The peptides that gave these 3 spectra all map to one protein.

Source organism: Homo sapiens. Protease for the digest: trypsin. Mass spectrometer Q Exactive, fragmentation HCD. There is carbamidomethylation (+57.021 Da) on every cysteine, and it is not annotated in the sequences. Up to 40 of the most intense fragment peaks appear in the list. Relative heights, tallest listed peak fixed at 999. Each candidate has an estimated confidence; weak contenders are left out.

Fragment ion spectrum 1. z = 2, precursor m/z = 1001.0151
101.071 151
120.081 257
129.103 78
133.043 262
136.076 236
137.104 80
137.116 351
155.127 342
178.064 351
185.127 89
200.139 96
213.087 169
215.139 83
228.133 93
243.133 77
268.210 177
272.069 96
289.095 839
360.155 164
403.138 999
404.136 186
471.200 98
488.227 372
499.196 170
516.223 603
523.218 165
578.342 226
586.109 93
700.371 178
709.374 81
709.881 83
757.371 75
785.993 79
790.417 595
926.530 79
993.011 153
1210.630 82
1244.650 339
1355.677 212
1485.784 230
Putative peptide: CQNILQGNFK[Label:13C(6)15N(2)]PDFYLK[Label:13C(6)15N(2)]
Conf.: confident
Matched peaks: 101.07 (imm. Q) | 120.08 (imm. F) | 133.04 (a1) | 136.08 (imm. Y) | 137.12 (y1-18) | 155.13 (y1) | 200.14 (internal NI-28) | 213.09 (internal PD) | 228.13 (internal NI) | 268.21 (y2) | 272.07 (b2-17) | 289.10 (b2) | 360.16 (internal PDF) | 403.14 (b3) | 488.23 (a4) | 499.20 (b4-17) | 516.22 (b4) | 523.22 (internal PDFY) | 578.34 (y4) | 757.37 (b6) | 790.42 (y6) | 926.53 (y7) | 1244.65 (y10) | 1355.68 (y11-17) | 1485.78 (y12)

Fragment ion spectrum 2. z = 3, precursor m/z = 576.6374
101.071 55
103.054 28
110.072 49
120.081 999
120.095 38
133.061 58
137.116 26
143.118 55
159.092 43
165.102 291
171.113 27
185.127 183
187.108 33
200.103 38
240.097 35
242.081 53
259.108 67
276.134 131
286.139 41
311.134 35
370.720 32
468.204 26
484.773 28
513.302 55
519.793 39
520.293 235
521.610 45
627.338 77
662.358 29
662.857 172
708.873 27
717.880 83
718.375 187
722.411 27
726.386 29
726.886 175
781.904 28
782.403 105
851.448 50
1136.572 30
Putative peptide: FQQAVDAVEEFLR[Label:13C(6)15N(4)]R[Label:13C(6)15N(4)]
Conf.: confident
Matched peaks: 101.07 (imm. Q) | 120.08 (imm. F) | 143.12 (internal AV-28) | 171.11 (internal AV) | 185.13 (y1) | 200.10 (internal QA) | 259.11 (b2-17) | 276.13 (b2) | 286.14 (internal AVD) | 370.72 (y5^2+) | 484.77 (y7^2+) | 520.29 (y8^2+) | 627.34 (y10^2+) | 662.86 (y11^2+) | 717.88 (y12-18^2+) | 718.38 (y12-17^2+) | 726.89 (y12^2+) | 781.90 (y13-18^2+) | 782.40 (y13-17^2+)

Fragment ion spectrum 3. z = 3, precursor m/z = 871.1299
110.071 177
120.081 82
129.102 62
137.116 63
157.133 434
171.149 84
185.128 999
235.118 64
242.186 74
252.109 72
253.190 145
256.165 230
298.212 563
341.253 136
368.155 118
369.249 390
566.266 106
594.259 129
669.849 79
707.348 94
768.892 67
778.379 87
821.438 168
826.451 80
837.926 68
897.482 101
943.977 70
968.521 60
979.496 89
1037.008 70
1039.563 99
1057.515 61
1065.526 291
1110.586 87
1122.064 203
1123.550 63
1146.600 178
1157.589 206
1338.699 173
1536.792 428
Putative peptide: LAIALGDAVNHPTPMAAAANEVYK[Label:13C(6)15N(2)]R[Label:13C(6)15N(4)]
Conf.: confident
Matched peaks: 110.07 (imm. H) | 157.13 (a2) | 185.13 (b2) | 235.12 (internal HP) | 252.11 (internal NH) | 256.17 (internal AIA) | 298.21 (b3) | 341.25 (a4) | 369.25 (b4) | 669.85 (y12^2+) | 768.89 (y14^2+) | 826.45 (y6) | 897.48 (y7) | 943.98 (y17^2+) | 968.52 (y8) | 979.50 (y18^2+) | 1037.01 (y19^2+) | 1039.56 (y9) | 1065.53 (y20^2+) | 1110.59 (y10) | 1122.06 (y21^2+) | 1157.59 (y22^2+) | 1338.70 (y12) | 1536.79 (y14)

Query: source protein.
Cytokine-like nuclear factor N-PAC (GLYR1, Q49A26).

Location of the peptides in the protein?
FQQAVDAVEEFLRR (79-92), CQNILQGNFKPDFYLK (486-501), LAIALGDAVNHPTPMAAAANEVYKR (509-533).

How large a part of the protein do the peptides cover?
That is 55 of 553 residues, so 10%.